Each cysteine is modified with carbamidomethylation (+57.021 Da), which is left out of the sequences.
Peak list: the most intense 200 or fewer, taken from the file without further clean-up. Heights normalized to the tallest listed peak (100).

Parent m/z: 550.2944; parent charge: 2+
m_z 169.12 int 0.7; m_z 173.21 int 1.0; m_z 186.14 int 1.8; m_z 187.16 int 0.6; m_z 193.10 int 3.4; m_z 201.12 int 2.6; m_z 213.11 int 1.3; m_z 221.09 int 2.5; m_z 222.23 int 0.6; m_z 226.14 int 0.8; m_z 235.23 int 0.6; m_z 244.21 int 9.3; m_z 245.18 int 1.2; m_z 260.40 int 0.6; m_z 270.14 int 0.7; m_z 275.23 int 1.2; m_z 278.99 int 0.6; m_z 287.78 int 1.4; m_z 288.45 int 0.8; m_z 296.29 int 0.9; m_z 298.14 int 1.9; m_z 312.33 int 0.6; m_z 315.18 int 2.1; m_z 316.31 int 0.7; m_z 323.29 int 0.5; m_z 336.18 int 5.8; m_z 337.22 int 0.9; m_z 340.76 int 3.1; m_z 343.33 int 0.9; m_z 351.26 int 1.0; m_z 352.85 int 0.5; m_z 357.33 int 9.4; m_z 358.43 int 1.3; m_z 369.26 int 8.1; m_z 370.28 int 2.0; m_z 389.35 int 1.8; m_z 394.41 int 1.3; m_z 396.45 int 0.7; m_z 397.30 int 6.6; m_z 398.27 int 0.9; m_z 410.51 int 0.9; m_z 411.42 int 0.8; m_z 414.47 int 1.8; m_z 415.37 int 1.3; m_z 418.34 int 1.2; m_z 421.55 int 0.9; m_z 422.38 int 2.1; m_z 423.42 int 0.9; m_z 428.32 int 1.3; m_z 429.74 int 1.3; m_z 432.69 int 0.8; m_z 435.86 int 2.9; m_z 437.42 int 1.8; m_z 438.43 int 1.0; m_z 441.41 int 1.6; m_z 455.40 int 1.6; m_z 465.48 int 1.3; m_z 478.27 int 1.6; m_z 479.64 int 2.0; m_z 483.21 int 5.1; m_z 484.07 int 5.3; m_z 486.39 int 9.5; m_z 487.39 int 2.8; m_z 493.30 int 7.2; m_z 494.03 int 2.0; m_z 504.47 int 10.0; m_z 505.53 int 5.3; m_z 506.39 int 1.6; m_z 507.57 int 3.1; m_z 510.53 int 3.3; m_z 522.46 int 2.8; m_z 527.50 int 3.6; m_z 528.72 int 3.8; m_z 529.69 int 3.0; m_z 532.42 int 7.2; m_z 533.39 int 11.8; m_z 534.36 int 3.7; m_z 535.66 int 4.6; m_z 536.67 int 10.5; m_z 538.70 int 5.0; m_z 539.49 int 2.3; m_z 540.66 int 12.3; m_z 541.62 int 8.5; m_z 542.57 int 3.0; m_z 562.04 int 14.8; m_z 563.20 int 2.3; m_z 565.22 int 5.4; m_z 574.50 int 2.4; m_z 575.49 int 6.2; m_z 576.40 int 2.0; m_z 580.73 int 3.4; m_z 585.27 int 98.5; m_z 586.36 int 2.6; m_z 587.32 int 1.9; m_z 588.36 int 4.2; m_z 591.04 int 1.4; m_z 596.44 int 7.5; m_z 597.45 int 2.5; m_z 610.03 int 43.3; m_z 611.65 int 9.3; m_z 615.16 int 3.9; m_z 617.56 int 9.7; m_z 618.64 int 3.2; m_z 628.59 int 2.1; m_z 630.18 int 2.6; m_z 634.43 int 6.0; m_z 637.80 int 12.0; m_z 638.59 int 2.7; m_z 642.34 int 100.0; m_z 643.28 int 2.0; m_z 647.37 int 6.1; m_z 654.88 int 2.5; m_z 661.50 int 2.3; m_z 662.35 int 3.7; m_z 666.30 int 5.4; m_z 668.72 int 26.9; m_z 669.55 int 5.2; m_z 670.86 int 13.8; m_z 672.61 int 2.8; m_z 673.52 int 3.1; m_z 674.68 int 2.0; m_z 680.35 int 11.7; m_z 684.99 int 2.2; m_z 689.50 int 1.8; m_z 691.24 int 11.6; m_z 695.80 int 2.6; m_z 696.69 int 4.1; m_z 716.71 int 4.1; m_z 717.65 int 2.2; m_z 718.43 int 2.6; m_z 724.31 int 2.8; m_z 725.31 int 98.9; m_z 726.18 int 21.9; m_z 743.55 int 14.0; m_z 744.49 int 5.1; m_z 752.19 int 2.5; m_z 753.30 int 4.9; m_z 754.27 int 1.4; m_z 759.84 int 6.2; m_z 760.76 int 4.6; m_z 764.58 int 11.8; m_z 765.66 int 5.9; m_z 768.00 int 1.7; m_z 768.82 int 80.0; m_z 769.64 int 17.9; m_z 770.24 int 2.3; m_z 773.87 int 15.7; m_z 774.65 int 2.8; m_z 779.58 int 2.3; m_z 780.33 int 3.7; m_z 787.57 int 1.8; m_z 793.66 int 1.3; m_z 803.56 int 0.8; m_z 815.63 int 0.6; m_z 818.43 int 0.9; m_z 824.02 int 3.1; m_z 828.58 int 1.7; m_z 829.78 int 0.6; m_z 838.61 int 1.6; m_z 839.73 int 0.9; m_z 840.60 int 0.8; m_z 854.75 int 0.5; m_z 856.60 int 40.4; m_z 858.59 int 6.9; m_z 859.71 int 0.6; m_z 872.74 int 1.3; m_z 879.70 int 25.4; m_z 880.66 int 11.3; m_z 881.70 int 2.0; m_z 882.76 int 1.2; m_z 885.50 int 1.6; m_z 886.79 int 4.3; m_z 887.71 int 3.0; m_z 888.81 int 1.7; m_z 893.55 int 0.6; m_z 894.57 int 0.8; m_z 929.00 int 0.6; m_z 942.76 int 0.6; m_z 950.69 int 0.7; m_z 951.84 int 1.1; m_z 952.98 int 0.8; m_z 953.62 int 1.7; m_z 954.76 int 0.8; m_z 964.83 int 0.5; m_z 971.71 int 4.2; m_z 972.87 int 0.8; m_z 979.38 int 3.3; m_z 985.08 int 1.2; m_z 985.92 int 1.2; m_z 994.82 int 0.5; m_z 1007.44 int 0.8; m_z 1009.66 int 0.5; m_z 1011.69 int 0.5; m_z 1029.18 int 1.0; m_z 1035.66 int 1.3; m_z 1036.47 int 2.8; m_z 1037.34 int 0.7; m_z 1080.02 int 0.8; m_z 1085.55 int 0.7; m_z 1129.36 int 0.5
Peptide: GYDFIFIPK, 0.98
PTMs: none | Error: -0.7 ppm | Share of listed intensity explained: 15% | Backbone bonds with an ion: 6 of 8 | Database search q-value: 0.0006 | From protein: dITP/XTP pyrophosphatase (MSC_0616, Q6MT00) | Cleavage: one end was not made by the enzyme | Order not shown by the fragments: G1-Y2, P8-K9
Annotation: 244.21 [y2] | 336.18 [b3] | 357.33 [y3] | 358.43 [y3 M+1] | 504.47 [y4] | 596.44 [b5] | 597.45 [b5 M+1] | 617.56 [y5] | 618.64 [y5 M+1] | 743.55 [b6] | 744.49 [b6 M+1] | 764.58 [y6] | 765.66 [y6 M+1] | 856.60 [b7] | 879.70 [y7] | 880.66 [y7 M+1]

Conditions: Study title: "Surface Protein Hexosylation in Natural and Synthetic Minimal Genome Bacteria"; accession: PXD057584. Species listed for the study: Mycoplasmoides genitalium G37 and Mycoplasma mycoides subsp. capri str. GM12. Sample conditions: strain: JCVI-Syn3A; material: membrane-enriched cell fraction; genotype: synthetic minimal genome; medium: SP4 medium with 3 mg/mL maltose; time: stationary phase; extract: trypsin/Lys-C digest, C18 cleanup. Protease for the digest: trypsin. Measurements were performed with LTQ Orbitrap Velos Pro as the instrument. Low-resolution MS/MS; allow 0.5 m/z on fragment masses.